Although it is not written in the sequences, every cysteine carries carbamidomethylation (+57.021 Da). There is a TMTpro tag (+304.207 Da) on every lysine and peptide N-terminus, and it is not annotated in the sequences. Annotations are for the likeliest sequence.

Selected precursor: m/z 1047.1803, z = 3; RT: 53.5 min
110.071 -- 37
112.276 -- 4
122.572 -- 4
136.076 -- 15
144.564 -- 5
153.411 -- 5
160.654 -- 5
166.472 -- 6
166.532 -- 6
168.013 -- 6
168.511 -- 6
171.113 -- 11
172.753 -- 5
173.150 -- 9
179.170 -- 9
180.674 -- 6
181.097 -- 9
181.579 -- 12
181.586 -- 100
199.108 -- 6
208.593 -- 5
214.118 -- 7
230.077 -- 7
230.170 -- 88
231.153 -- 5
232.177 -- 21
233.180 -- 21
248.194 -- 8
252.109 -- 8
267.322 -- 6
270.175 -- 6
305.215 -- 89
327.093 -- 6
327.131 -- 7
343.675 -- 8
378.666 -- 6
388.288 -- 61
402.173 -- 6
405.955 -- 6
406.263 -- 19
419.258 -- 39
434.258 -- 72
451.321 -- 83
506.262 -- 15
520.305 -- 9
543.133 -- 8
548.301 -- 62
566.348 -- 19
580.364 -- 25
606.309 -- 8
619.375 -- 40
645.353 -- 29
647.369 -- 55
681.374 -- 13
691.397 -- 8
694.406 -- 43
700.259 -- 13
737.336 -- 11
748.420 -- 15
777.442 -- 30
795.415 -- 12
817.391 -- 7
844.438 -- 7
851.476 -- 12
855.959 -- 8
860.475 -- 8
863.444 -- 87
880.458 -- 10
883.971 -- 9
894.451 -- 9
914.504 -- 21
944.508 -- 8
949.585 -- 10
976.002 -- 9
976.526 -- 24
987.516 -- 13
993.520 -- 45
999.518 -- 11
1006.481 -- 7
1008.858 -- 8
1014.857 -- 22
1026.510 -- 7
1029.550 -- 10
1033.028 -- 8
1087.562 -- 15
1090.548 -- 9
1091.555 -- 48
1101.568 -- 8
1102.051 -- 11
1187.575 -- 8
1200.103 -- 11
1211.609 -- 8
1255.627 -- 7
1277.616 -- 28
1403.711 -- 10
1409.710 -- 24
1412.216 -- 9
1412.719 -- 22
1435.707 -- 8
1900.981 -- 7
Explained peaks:
| m/z | ion |
|---|---|
| 451.321 | y(1) +K |
| 580.364 | y(2) +E |
| 694.406 | y(3) +N |
| 434.258 | b(1) +E |
| 548.301 | b(2) +N |
| 647.369 | b(3) +V |
| 748.420 | b(4) +T |
| 863.444 | b(5) +D |
| 976.526 | b(6) +I |
| 1091.555 | b(7) +D |
| 1277.616 | b(9) +AD |
| 883.971 | b(11)^2 +KG |
| 777.442 | y(4)-64 |
| 914.504 | y(5)-64 |
| 976.002 | y(12)-98^2 |
| 406.263 | a(1) |
| 520.305 | a(2) |
| 619.375 | a(3) |
| 110.071 | imm. H |
| 305.215 | cleaved tag |
Peptide matches:
- ENVTDIDADKGS[Phospho]NNHM[Oxidation]NEK [high]
Mods: phosphorylation on S12 and oxidation on M16 | Elemental formula: C108[13C]21H211N30[15N]6O49PS | Monoisotopic mass: 3138.5111 Da | Share of listed intensity explained: 43% | Bonds covered: 12 of 18 | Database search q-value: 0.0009 | Protein match: Uncharacterized protein (PF3D7_1124300, Q8IIC0) | Organism: Plasmodium falciparum | Measured neutral mass: 3138.519 Da | Stretches of unproven order: A8-D9, K10-G11, S12-M16

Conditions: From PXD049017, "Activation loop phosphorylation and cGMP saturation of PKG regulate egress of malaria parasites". The sample analysed here came from Plasmodium falciparum 3D7. Experimental condition: strain: 3D7; material: schizonts; treatment: compound 2 for 2 h then washout for 15 min; extract: phosphopeptides (SMOAC TiO2 and Fe-NTA), high pH reversed-phase fraction; tmt mix: PKG-GFP control, pkg T695A and pkg T695E lines (rapamycin treated), 3 biological x 2 technical replicates; fraction: 4. The digesting enzyme was trypsin. How were the spectra acquired? On Orbitrap Eclipse, using HCD.